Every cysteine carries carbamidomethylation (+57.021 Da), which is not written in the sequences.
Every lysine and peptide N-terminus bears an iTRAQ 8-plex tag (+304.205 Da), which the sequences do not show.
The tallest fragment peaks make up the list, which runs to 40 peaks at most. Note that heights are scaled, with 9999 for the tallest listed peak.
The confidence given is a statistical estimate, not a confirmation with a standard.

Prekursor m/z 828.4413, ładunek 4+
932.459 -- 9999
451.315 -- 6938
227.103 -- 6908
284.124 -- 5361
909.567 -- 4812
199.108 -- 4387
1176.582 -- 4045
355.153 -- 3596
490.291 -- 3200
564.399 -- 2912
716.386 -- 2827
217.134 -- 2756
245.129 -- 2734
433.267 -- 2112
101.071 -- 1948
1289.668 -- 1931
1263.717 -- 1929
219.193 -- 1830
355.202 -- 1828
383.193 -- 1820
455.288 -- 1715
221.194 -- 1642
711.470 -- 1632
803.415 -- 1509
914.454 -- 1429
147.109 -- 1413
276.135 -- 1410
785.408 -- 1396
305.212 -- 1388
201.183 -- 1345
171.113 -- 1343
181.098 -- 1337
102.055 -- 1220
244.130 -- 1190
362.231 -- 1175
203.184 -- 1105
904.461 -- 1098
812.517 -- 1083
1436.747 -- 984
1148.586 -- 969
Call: GAGPESEPFIFQTPEGVPEQPTFLK 0.99
Modifications: only the fixed ones | Elemental formula: C139[13C]14H232N34[15N]2O45 | Monoisotopic mass: 3309.7383 Da | Bond coverage: 15 of 24 | Observed mass: 3309.736 Da | Residues whose order the peaks leave open: P4-E5, P8-F9, Q12-V17, P18-Q20
Interpreted peaks:
101.071: imm(Q)
102.055: imm(E)
171.113: int TP-CO
181.098: int TP-H2O
199.108: int TP
217.134: int PF-CO
227.103: int PE
245.129: int PF
276.135: int FQ
284.124: int GPE
305.212: cleaved tag
362.231: b1
383.193: int PEGV
433.267: b2
451.315: y1
455.288: y5²⁺
490.291: b3
564.399: y2
711.470: y3
716.386: b5
785.408: b6-H2O
803.415: b6
812.517: y4
904.461: a7
909.567: y5
914.454: b7-H2O
932.459: b7
1148.586: a9
1176.582: b9
1263.717: y8
1289.668: b10
1436.747: b11

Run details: Sample: Capra hircus. Experimental condition: strain: Anhui white goat; material: ovary; itraq mix: prepubertal and pubertal ovaries. Peptides were produced with trypsin as the protease. Acquisition instrument: Q Exactive HF.